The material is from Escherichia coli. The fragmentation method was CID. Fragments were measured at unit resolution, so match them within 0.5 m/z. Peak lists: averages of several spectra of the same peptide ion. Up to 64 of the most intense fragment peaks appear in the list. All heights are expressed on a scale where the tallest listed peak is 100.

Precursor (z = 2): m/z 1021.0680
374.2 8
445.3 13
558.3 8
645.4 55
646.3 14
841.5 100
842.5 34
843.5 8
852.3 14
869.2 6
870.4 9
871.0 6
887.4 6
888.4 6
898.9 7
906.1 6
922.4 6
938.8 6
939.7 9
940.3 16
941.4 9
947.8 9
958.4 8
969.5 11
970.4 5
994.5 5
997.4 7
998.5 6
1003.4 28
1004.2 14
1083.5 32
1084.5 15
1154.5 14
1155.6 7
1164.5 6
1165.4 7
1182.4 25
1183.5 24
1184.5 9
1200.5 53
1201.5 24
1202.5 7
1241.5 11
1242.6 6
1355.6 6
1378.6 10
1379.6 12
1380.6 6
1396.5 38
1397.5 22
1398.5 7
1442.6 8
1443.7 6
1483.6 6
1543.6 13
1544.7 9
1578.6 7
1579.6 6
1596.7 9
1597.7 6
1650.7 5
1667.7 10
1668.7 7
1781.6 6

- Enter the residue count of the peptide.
  Residues: 21.

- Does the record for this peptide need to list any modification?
  No, none.

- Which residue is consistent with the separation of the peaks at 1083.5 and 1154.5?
  The gap equals 71.0 and corresponds to alanine (A), which has a residue mass of 71.0.

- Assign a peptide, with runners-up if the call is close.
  {"IVATITSNSAGGQPVSLANLK": "confident, 99%"}

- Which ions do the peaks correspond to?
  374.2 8 y3
445.3 13 y4
558.3 8 y5
645.4 55 y6
646.3 14 y6 M+1
841.5 100 y8
842.5 34 y8 M+1
843.5 8 ?
852.3 14 ?
869.2 6 b9-H2O
870.4 9 b9-NH3
871.0 6 ?
887.4 6 b9
888.4 6 ?
898.9 7 ?
906.1 6 ?
922.4 6 ?
938.8 6 ?
939.7 9 ?
940.3 16 b10-H2O
941.4 9 ?
947.8 9 ?
958.4 8 b10
969.5 11 y9
970.4 5 y9 M+1
994.5 5 ?
997.4 7 b11-H2O
998.5 6 ?
1003.4 28 ?
1004.2 14 ?
1083.5 32 y11
1084.5 15 y11 M+1
1154.5 14 y12
1155.6 7 y12 M+1
1164.5 6 ?
1165.4 7 ?
1182.4 25 b13-H2O
1183.5 24 ?
1184.5 9 ?
1200.5 53 b13
1201.5 24 b13 M+1
1202.5 7 ?
1241.5 11 y13
1242.6 6 y13 M+1
1355.6 6 y14
1378.6 10 b15-H2O
1379.6 12 b15-NH3
1380.6 6 b15-NH3 M+1
1396.5 38 b15
1397.5 22 b15 M+1
1398.5 7 ?
1442.6 8 y15
1443.7 6 y15 M+1
1483.6 6 b16
1543.6 13 y16
1544.7 9 y16 M+1
1578.6 7 b17-H2O
1579.6 6 ?
1596.7 9 b17
1597.7 6 b17 M+1
1650.7 5 b18-NH3
1667.7 10 b18
1668.7 7 b18 M+1
1781.6 6 ?

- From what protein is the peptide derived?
  Tryptophanase (tnaA, P0A853), residues 191 to 211.

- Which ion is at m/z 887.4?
  The signal at m/z 887.4 is annotated b9: the first 9 residues (IVATITSNS), charge 1+.